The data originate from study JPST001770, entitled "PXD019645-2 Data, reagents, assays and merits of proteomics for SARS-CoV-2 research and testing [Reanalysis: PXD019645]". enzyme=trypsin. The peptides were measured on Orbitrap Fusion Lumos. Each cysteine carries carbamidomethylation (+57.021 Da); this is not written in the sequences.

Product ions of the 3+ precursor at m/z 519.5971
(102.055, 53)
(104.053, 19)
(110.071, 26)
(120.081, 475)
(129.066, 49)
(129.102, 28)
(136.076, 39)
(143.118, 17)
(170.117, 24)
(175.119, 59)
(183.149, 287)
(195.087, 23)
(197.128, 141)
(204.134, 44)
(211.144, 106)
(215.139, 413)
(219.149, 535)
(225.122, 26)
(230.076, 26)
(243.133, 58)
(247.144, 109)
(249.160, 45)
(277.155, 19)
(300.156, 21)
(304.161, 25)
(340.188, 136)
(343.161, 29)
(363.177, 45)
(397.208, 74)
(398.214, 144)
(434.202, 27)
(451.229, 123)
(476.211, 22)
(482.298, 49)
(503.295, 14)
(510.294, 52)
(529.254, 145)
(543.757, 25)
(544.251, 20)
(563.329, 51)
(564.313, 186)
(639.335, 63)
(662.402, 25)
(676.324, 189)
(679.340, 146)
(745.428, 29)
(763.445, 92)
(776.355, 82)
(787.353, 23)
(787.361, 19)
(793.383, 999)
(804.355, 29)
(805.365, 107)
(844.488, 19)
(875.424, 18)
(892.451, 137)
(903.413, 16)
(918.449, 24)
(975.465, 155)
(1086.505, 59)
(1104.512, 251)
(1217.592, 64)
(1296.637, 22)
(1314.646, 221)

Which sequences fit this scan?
{"EIPIEGLEFMGHGK": "99%"}

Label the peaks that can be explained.
a1 = 102.06, imm(M) = 104.05, imm(H) = 110.07, imm(F) = 120.08, y1-H2O = 129.10, internal IP-CO = 183.15, internal GH = 195.09, y2 = 204.13, internal IP = 211.14, a2 = 215.14, b2-H2O = 225.12, b2 = 243.13, internal IEG = 300.16, b3 = 340.19, internal PIEG = 397.21, y4 = 398.21, internal PIEGL = 510.29, y5 = 529.25, y10-H2O++ = 543.76, y10-NH3++ = 544.25, b6 = 639.34, y6 = 676.32, y7-H2O = 787.35, y7 = 805.37, y8 = 918.45, y9 = 975.47, y10-H2O = 1086.51, y10 = 1104.51, y11 = 1217.59, y12-H2O = 1296.64, y12 = 1314.65

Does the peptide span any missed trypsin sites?
No, none.

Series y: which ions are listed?
y2, y4, y5, y6, y7, y8, y9, y10, y11 and y12.

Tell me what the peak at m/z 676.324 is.
At m/z 676.324 the ion is y6, which denotes the last 6 residues (FMGHGK), charge 1+.